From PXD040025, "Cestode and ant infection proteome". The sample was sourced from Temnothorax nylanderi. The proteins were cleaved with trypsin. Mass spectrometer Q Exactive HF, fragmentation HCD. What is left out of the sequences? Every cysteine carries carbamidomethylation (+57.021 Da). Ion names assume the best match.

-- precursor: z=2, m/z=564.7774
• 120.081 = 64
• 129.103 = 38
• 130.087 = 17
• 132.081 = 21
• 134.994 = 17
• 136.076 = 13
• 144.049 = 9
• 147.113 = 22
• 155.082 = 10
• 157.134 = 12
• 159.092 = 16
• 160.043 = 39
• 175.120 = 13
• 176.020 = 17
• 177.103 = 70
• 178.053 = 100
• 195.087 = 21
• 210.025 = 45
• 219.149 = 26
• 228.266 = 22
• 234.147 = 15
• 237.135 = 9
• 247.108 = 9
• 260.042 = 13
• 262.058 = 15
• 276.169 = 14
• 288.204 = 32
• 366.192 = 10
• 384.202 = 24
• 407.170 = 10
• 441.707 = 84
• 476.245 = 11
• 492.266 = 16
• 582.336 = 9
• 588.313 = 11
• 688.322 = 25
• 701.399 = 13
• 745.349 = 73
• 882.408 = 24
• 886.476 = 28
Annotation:
mz,ion
120.081,F immonium
129.103,y1-H2O
130.087,y1-NH3
147.113,y1
219.149,a2
234.147,y2
366.192,b3-H2O
384.202,b3
407.170,HGPD internal
441.707,y8++
476.245,y4
688.322,y6
745.349,y7
882.408,y8
Top hit: FVHGPDQNSK
Chance of being right: 0.99
Alternative assignments: none close
Modifications: none | Peptide ends: one end was not made by the enzyme